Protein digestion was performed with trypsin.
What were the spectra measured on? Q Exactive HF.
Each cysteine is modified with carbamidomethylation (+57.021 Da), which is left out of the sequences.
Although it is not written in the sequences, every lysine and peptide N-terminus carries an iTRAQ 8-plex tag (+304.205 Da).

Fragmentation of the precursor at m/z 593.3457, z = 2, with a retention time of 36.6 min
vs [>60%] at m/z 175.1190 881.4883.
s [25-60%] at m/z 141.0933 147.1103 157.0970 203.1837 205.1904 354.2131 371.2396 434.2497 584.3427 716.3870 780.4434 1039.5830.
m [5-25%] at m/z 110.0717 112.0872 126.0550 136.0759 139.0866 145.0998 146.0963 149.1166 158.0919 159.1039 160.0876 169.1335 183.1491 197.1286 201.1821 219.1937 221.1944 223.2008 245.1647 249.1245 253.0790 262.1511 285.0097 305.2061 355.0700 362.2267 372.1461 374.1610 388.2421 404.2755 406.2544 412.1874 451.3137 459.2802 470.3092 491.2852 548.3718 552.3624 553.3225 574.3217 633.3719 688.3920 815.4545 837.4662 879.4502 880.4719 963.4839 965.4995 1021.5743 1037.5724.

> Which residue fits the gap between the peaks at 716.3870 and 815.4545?
The peaks are 99.0675 apart, matching valine (V) with residue mass 99.0684.

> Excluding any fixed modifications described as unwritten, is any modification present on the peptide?
No, none to report.

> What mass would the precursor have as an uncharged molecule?
It comes to 1184.677 Da, via (m/z − 1.00728) × 2.

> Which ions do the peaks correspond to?
* 175.1190 = y1
* 371.2396 = y3
* 470.3092 = y4
* 633.3719 = y5
* 780.4434 = y6
* 406.2544 = b1
* 553.3225 = b2
* 716.3870 = b3
* 815.4545 = b4
* 158.0919 = y1-NH3
* 354.2131 = y3-NH3
* 688.3920 = a3
* 584.3427 = prec-H2O²⁺
* 112.0872 = Imm-R-NH3
* 136.0759 = Imm-Y

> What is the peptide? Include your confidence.
TFYVPVR 0.95

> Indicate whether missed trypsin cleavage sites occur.
Missed cleavages: none.